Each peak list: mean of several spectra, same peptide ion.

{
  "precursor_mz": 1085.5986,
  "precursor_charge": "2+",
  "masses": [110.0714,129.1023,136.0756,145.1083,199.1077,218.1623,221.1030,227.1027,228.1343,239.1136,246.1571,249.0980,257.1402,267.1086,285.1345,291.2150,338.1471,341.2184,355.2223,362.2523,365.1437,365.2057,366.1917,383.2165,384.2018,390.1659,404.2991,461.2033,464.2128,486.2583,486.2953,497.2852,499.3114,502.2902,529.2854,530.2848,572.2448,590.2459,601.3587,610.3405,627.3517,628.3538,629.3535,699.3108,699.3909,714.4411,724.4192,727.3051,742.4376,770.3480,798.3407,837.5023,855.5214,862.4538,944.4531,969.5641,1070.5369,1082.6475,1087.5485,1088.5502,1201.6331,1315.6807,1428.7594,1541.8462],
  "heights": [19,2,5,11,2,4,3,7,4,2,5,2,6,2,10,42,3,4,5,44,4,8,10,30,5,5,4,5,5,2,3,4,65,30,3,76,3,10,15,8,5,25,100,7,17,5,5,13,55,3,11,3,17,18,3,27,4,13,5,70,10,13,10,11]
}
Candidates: {"(+144.10)-THFVLLNIPEYAEHAK(+144.10)": "99%"}
PTMs: an iTRAQ 4-plex tag on the N-terminus and an iTRAQ 4-plex tag on K16; Calculated mass: 2169.1826 Da; Explained intensity: 91%; Order not shown by the fragments: P9-E10
Fragment ions:
m/z 291.2150: y1 +K(+144.10)
m/z 362.2523: y2 +A
m/z 499.3114: y3 +H
m/z 628.3538: y4 +E
m/z 699.3909: y5 +A
m/z 862.4538: y6 +Y
m/z 1088.5502: y8 +PE
m/z 1201.6331: y9 +I
m/z 1315.6807: y10 +N
m/z 1428.7594: y11 +L
m/z 1541.8462: y12 +L
m/z 246.1571: b1 +(+144.10)-T
m/z 383.2165: b2 +H
m/z 530.2848: b3 +F
m/z 629.3535: b4 +V
m/z 742.4376: b5 +L
m/z 855.5214: b6 +L
m/z 969.5641: b7 +N
m/z 1082.6475: b8 +I
m/z 610.3405: y4-H2O
m/z 1070.5369: y8-H2O
m/z 365.2057: b2-H2O
m/z 218.1623: a1
m/z 355.2223: a2
m/z 502.2902: a3
m/z 601.3587: a4
m/z 714.4411: a5
m/z 199.1077: int. PE-CO
m/z 227.1027: int. PE
m/z 228.1343: int. LN
m/z 239.1136: int. EH-CO
m/z 249.0980: int. EH-H2O
m/z 257.1402: int. HF-CO
m/z 267.1086: int. EH
m/z 285.1345: int. HF
m/z 338.1471: int. AEH
m/z 341.2184: int. LLN
m/z 384.2018: int. HFV
m/z 390.1659: int. PEY
m/z 461.2033: int. PEYA
m/z 497.2852: int. HFVL
m/z 590.2459: int. PEYAE
m/z 727.3051: int. PEYAEH
m/z 110.0714: immonium H
m/z 136.0756: immonium Y
m/z 145.1083: intact tag

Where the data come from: The sample originates from Plasmodium falciparum. Fragmentation was done with HCD.